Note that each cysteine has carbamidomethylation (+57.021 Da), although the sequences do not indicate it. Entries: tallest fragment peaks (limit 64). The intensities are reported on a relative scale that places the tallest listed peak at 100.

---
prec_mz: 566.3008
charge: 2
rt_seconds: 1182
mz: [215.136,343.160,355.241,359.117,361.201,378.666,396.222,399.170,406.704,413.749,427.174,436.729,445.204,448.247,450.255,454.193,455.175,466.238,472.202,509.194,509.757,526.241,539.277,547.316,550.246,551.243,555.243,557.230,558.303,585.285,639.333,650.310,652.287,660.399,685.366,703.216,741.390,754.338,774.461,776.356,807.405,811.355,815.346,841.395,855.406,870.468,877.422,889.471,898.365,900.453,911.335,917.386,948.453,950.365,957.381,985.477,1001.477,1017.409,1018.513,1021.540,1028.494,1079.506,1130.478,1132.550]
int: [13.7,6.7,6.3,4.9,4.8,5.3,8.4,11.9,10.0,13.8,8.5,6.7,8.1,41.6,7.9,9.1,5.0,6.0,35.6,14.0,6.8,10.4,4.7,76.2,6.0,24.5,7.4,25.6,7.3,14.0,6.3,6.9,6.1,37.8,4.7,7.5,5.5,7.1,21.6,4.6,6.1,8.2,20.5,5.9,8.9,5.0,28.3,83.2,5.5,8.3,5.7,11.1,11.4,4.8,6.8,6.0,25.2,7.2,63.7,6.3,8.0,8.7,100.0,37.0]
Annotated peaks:
448.247 → y4
547.316 → y5 +V
660.399 → y6 +I
889.471 → y8 +DN
1018.513 → y9 +E
509.757 → y9++
472.202 → b4
585.285 → b5 +I
870.468 → b8 +VSV
436.729 → y8-NH3++
1001.477 → y9-NH3
454.193 → b4-H2O
455.175 → b4-NH3
215.136 → a2
343.160 → int. DNI
359.117 → int. EDN
Candidate sequences:
1. IEDNIVSVSR (99%)
Formula: C47H82N14O18 | Calculated mass: 1130.5932 Da | Precursor error: -5.4 ppm | Share of listed intensity explained: 43% | Bond coverage: 6 of 9 | Protein match: MPN domain-containing protein (PDIGIT_LOCUS7997, A0A9W4XKG4) | Location: 295-304 | Precursor neutral mass: 1130.587 Da | Specificity: one end was not made by the enzyme

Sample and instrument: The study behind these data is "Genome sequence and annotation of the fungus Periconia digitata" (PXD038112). Source organism: Periconia digitata. Proteolysis was carried out with trypsin. MS/MS acquired on timsTOF Pro.